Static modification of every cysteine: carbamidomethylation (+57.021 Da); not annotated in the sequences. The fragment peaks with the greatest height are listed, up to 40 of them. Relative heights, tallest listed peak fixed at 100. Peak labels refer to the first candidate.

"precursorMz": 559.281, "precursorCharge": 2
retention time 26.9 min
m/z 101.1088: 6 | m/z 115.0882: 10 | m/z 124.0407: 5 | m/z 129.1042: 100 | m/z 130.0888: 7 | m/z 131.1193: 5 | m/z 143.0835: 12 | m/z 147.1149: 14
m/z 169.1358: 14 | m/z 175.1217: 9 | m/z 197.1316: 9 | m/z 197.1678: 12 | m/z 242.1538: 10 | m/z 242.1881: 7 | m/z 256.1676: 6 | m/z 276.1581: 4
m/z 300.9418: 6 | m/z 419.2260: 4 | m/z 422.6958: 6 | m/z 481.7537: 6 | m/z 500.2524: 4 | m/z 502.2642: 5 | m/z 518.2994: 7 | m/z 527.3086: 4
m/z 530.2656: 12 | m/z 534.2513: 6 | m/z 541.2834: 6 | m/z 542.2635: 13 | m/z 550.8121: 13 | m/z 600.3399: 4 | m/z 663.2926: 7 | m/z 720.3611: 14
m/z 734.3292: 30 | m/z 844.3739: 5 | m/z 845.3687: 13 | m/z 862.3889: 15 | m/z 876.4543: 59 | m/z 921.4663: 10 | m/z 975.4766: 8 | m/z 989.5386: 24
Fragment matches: 147.1149 = y1+ +K; 276.1581 = y2+ +E; 534.2513 = y4+ +EE; 663.2926 = y5+ +E; 734.3292 = y6+ +A; 862.3889 = y7+ +Q; 975.4766 = y8+ +L; 143.0835 = b2+ +AA; 256.1676 = b3+ +L; 129.1042 = y1-H2O+; 130.0888 = y1-NH3+; 844.3739 = y7-H2O+; 845.3687 = y7-NH3+; 422.6958 = y7-H2O++; 115.0882 = a2+; 101.1088 = immonium K
Best hit: AALQAEEEEK, near certain
Mods: none | Share of listed intensity explained: 48% | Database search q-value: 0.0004 | Protein match: ABC transporter ATP-binding protein (RAK27_09340, A0AAW9K6I4) | Residues: 510-519 | Precursor neutral mass: 1116.547 Da
Apparently also in the isolation window: KIGVSDVNGTK, 2+, precursor 559.32. Ions: 242.1881 = b2+; 518.2994 = y5+; 600.3399 = b6+; 720.3611 = y7+; 876.4543 = y9+; 989.5386 = y10+

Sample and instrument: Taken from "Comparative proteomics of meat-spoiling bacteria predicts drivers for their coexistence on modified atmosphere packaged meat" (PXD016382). Experimental condition: material: bacterial cells; medium: meat simulation medium; time: exponential growth phase. Proteolytic enzyme: trypsin. Instrument = Q Exactive HF-X; fragmentation = HCD.